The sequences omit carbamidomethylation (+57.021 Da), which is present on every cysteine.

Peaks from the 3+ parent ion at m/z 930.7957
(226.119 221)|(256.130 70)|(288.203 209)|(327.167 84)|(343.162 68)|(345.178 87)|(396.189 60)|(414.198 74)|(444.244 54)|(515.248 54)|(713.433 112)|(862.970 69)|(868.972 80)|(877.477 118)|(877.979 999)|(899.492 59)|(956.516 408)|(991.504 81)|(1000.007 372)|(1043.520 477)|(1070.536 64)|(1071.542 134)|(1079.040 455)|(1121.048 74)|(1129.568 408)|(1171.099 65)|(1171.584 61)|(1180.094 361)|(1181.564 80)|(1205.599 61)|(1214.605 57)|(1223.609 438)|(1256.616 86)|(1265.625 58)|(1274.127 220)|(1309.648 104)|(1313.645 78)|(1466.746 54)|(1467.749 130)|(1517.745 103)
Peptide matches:
#1 ATATSTTASPLRDGFGGQDGGELRPLQS, 99%
Formula: C116H188N36O44; Monoisotopic mass: 2789.3580 Da; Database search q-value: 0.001; Observed mass: 2789.365 Da; Order not shown by the fragments: A1-T2, P10-D13, G14-F15, G17-Q18, G21-E22, L23-R24, P25-S28
Ions assigned:
mz,ion
1043.52,y20 2+
1079.04,y21 2+
1223.61,y24 2+
956.52,y9
1129.57,y22 2+
1000.01,y19 2+
1180.09,y23 2+
226.12,b3-H2O
1274.13,y25 2+
1071.54,y10
713.43,y6
1309.65,y26 2+
1517.75,y15
345.18,b4
1256.62,y12
327.17,b4-H2O
991.50,y19-NH3 2+
1313.65,y13
1121.05,y22-NH3 2+
414.20,b5-H2O
256.13,ASP internal
1171.10,y23-H2O 2+
1070.54,y21-NH3 2+
1171.58,y23-NH3 2+
899.49,y8
1265.63,y25-NH3 2+
1214.61,y24-H2O 2+
515.25,b6-H2O
444.24,y4

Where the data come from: Sample organism: Homo sapiens. Sample conditions: material: cell lysate GST pull-down; extract: GST affinity purification, tryptic peptides. Proteolysis: trypsin. Mass spectrometer Q Exactive, fragmentation HCD.